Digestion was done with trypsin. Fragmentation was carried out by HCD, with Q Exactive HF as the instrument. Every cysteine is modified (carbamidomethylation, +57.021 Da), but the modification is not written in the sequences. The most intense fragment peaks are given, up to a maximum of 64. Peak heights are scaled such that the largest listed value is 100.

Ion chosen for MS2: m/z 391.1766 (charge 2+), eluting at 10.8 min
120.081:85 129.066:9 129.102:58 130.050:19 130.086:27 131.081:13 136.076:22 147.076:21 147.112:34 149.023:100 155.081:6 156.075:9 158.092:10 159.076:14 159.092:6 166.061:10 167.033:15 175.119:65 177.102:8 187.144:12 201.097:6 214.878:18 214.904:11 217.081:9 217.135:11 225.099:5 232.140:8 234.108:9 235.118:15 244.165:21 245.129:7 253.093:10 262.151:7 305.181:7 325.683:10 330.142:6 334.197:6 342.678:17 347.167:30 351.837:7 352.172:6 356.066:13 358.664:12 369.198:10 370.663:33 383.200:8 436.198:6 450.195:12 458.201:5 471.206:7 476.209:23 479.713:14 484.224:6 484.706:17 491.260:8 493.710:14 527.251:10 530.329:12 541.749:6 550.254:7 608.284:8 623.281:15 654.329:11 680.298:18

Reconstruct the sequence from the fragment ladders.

Precursor m/z = 391.1766, charge = 2+, neutral mass = 780.339 Da.

y series | from C-terminus | start H2O + H+ (19.018):
y1 175.119: +156.101 = R
y3 347.167: +172.048 = a mass that would fit D + G
y4 476.209: +129.042 = E
y5 623.281: +147.072 = F
y6 680.298: +57.017 = G
How far from the last y ion to MH+? 101.05 = T

Result: TGFE<gap 172.048>R, incomplete where a mass is shown.

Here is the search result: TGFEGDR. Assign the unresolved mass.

Gap 172.048 -> GD (172.048)
Whole peptide: calculated 780.340 Da, measured 780.339.

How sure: very strong, 98%
Explained peaks: 120.081 F immonium, 131.081 a2, 158.092 y1-17, 159.076 b2, 175.119 y1, 330.142 y3-17, 347.167 y3, 458.201 y4-18, 476.209 y4, 623.281 y5, 680.298 y6